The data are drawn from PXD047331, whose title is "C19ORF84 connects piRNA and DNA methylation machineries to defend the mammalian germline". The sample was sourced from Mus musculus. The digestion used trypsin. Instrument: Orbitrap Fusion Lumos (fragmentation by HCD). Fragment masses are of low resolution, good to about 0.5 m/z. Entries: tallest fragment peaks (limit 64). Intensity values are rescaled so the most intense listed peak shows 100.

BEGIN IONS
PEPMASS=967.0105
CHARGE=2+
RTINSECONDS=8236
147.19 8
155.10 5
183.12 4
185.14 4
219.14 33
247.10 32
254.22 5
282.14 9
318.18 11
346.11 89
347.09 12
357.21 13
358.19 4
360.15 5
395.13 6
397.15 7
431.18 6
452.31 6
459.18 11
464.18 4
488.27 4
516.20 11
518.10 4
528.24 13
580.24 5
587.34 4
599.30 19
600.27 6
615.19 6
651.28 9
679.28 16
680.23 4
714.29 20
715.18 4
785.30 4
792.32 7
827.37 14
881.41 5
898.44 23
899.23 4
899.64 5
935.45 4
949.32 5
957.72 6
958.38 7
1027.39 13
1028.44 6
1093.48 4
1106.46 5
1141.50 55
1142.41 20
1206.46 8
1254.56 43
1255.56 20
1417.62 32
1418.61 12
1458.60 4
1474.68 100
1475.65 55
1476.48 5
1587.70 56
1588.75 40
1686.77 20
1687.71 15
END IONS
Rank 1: M[+15.9949]VVLGYINEAIDAGNPLK (99%)
Formula: C86H141N21O27S
Mass error: +2.0 ppm
Intensity explained: 86%
Bond coverage: 14 of 17
Protein match: Ras GTPase-activating-like protein IQGAP2 (Iqgap2, Q3UQ44)
Location: 454-471
Neutral mass: 1932.006 Da
Order not fixed by the main ion series: M1-V2, G14-N15, P16-L17
Matched peaks: 147.19 is y1, 357.21 is y3, 528.24 is y5, 599.30 is y6, 714.29 is y7, 827.37 is y8, 898.44 is y9, 1027.39 is y10, 1141.50 is y11, 1254.56 is y12, 1417.62 is y13, 1474.68 is y14, 1587.70 is y15, 1686.77 is y16, 247.10 is b2, 346.11 is b3, 459.18 is b4, 516.20 is b5, 679.28 is b6, 792.32 is b7, 1106.46 is b10, 881.41 is y9-NH3, 785.30 is y15-H2O^2, 219.14 is a2, 318.18 is a3, 431.18 is a4, 488.27 is a5, 651.28 is a6, 358.19 is y3 isotope, 600.27 is y6 isotope, 680.23 is b6 isotope, 715.18 is y7 isotope, 1028.44 is y10 isotope, 1142.41 is y11 isotope, 1255.56 is y12 isotope, 1418.61 is y13 isotope, 1475.65 is y14 isotope, 1588.75 is y15 isotope, 1687.71 is y16 isotope